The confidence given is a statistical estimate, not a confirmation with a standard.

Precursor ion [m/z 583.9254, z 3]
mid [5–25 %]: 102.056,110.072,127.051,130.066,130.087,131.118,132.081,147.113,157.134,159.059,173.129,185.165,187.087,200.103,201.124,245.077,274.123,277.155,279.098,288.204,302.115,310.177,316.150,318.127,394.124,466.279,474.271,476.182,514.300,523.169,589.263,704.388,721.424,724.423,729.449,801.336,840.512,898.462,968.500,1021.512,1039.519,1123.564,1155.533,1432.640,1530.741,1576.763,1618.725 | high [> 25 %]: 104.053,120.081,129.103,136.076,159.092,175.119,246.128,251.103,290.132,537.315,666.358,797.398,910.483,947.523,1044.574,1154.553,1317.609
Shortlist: {"MWDYDELMEAYKR": "99%"}
Precursor mass error: +0.3 ppm; Bonds covered: 11 of 12; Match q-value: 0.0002; Protein match: asparagine--tRNA ligase (Tb04.1H19.630, Q584F6); Position in protein: 677-689; Organism: Trypanosoma brucei; Residues the ladder does not order: Y11-K12
Annotated peaks: 797.40 -> y6; 104.05 -> imm(M); 290.13 -> a2; 666.36 -> y5; 136.08 -> imm(Y); 159.09 -> imm(W); 251.10 -> internal-DY-CO; 537.32 -> y4; 175.12 -> y1; 910.48 -> y7; 1154.55 -> y9; 1317.61 -> y10; 1432.64 -> y11; 279.10 -> internal-DY; 1039.52 -> y8; 1618.73 -> y12; 394.12 -> internal-DYD; 245.08 -> internal-DE; 523.17 -> internal-DYDE; 302.12 -> internal-WD; 1021.51 -> y8-H2O; 318.13 -> b2; 466.28 -> y3; 102.06 -> imm(E)

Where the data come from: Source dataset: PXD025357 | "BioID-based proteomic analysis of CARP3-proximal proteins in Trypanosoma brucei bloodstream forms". The biological source of the sample is Trypanosoma brucei. Experimental condition: material: cells; time: bloodstream form. Proteolysis: trypsin. The spectra were recorded on Q Exactive. Processing: isotope clusters collapsed and converted to charge 1; other peaks left as measured.